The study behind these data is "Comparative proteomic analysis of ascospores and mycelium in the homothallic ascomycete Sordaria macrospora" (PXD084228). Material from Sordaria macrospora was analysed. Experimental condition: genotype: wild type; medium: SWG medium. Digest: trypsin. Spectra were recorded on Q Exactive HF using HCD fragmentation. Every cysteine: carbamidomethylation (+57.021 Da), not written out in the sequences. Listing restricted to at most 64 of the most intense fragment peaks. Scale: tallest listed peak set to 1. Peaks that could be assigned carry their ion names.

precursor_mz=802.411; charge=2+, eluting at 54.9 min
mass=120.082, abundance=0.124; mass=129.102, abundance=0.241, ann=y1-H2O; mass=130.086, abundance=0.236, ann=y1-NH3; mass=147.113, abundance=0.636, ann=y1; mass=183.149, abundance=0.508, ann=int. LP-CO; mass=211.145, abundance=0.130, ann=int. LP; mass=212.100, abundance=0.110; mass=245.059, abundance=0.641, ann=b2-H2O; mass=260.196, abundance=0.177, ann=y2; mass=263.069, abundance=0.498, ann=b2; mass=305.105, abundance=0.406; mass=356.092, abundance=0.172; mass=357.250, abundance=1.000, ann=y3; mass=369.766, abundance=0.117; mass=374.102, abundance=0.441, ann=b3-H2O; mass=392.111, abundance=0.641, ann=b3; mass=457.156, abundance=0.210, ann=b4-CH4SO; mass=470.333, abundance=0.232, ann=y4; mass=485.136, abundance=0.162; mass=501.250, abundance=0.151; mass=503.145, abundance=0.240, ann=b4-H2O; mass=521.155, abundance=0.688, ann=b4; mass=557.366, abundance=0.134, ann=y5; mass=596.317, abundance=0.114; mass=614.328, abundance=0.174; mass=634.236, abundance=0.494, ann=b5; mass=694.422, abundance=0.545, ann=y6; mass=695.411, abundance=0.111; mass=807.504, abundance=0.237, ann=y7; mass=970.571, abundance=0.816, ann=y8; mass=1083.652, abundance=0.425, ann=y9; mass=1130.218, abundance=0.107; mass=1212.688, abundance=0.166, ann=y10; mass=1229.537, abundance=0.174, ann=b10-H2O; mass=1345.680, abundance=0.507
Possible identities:
- [Formyl]-SM[Oxidation]EEIYLHSLPIK (90%)
Bonds covered: 11 of 12; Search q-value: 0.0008; Measured neutral mass: 1602.807 Da; Residues whose order the peaks leave open: S1-M2